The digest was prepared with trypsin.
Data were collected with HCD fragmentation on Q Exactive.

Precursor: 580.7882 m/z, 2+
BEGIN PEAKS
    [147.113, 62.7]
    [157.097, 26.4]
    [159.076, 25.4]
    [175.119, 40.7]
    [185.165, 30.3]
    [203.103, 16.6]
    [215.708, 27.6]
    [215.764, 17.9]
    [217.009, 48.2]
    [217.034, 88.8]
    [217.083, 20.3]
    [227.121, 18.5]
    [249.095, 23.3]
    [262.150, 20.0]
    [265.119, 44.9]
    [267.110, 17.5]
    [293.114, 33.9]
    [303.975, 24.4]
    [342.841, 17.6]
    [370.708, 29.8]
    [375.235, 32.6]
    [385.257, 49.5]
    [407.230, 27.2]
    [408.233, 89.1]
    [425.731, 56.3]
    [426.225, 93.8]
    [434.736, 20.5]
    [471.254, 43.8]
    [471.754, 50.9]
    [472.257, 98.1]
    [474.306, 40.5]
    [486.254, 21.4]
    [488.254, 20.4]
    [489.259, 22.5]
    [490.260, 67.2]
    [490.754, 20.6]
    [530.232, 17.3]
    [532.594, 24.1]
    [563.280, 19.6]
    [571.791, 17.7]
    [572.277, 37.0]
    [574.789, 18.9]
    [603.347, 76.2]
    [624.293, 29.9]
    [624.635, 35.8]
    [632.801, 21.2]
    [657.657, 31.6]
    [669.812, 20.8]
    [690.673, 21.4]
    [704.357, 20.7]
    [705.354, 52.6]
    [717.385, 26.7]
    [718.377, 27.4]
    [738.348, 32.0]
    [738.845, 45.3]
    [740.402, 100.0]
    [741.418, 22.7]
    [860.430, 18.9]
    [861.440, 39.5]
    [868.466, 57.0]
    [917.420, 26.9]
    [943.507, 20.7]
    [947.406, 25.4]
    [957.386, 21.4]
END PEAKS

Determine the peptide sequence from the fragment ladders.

The precursor sits at m/z 580.7882 with charge 2+, so the neutral mass is 1159.562 Da.

Start at 19.018 (water plus a proton) and follow the y series from the C-terminus:
y1 175.119: +156.101 = R
y2 262.150: +87.031 = S
y3 375.235: +113.085 = L/I
y4 474.306: +99.071 = V
y5 603.347: +129.041 = E
y6 740.402: +137.055 = H
y7 868.466: +128.064 = Q
Step from the last y ion to MH+: 292.10 = tentatively E + Y, order unknown

So far the sequence reads (292.10 Da)QHEVLSR, with masses in place of the unread parts. I and L are not distinguished.

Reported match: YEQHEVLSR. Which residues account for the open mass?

The gap of 292.10 is YE, calculated 292.106.
Its calculated mass is 1159.562 Da, and the precursor gives 1159.562.

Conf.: 99%
Peak identities: y1 +R 175.119 | y2 +S 262.150 | y3 +L 375.235 | y4 +V 474.306 | y5 +E 603.347 | y6 +H 740.402 | y6^2 370.708 | y7 +Q 868.466 | y7^2 434.736 | b2 +YE 293.114 | y7-18^2 425.731 | y7-17^2 426.225 | a2 265.119 | p-17^2 572.277